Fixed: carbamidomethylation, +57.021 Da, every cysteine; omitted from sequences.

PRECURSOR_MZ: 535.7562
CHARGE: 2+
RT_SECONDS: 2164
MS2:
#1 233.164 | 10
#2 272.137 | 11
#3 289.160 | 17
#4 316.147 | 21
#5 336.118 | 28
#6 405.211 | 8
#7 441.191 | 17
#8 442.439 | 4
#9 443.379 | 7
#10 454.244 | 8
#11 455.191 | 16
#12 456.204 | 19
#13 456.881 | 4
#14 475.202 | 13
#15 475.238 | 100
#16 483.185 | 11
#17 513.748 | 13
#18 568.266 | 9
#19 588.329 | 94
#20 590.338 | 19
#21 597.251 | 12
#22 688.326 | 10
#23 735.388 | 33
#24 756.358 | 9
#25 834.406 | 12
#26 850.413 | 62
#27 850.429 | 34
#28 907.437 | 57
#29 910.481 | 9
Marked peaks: y2 +NR 289.160; y3 +W 475.238; y4 +L 588.329; y5 +F 735.388; y6 +D 850.413; y7 +G 907.437; b3 +YGD 336.118; b4 +F 483.185; y2-NH3 272.137; a4 455.191
Possible peptides:
* YGDFLWNR | 99%
Molecular formula: C51H67N13O13; Theoretical neutral mass: 1069.4981 Da; Precursor error: -0.3 ppm; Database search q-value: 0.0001; Species: Caulobacter vibrioides; Neutral mass: 1069.498 Da; Stretches of unproven order: N7-R8

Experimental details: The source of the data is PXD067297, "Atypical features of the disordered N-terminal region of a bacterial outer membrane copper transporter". Species: Caulobacter vibrioides NA1000. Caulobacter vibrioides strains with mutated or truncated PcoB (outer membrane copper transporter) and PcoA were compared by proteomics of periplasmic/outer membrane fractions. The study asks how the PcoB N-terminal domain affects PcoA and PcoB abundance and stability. Sample details: strain: NA1000; medium: PYE. The protein sample was treated with trypsin for digestion. Data were collected on timsTOF Pro.